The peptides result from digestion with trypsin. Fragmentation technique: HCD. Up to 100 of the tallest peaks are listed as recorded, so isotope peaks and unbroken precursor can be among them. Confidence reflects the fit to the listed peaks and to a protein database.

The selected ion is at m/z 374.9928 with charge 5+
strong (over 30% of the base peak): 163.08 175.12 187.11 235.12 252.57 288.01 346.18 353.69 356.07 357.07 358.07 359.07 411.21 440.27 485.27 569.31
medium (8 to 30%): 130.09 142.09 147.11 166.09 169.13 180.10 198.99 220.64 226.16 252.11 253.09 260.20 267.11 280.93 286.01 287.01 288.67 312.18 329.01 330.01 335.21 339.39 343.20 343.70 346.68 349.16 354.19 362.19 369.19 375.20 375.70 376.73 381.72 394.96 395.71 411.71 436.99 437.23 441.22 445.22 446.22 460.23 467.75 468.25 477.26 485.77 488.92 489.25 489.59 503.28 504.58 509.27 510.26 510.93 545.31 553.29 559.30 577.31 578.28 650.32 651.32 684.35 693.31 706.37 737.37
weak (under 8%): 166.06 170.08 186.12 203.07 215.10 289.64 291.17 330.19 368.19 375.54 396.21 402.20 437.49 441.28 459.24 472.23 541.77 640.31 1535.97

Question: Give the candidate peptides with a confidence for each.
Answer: DVKPHNVM[+15.9949]IDHEHRK [99%]

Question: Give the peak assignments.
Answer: 130.09 [y1-NH3], 147.11 [y1], 187.11 [a2], 215.10 [b2], 220.64 [y3(2+)], 343.20 [b3], 346.18 [b6(2+)], 346.68 [b6(2+) M+1], 349.16 [PHN internal], 353.69 [y5(2+)], 354.19 [y5(2+) M+1], 395.71 [b7(2+)], 402.20 [y6-H2O(2+)], 411.21 [y6(2+)], 411.71 [y6(2+) M+1], 440.27 [y3], 441.28 [y3 M+1], 459.24 [y7-NH3(2+)], 460.23 [b8-H2O(2+)], 467.75 [y7(2+)], 468.25 [y7(2+) M+1], 477.26 [KPHN internal], 510.26 [y12(3+)], 559.30 [b5-H2O], 569.31 [y4], 577.31 [b5], 706.37 [y5]

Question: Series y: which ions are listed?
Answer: y1, y3, y4, y5, y6, y7 and y12.

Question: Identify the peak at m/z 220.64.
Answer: The signal at m/z 220.64 corresponds to y3(2+), namely the last 3 residues (HRK), charge 2+.

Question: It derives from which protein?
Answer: Casein kinase II subunit alpha (CSNK2A1, P68400), residues 156 to 170; it is shared, with other genes numbering 1.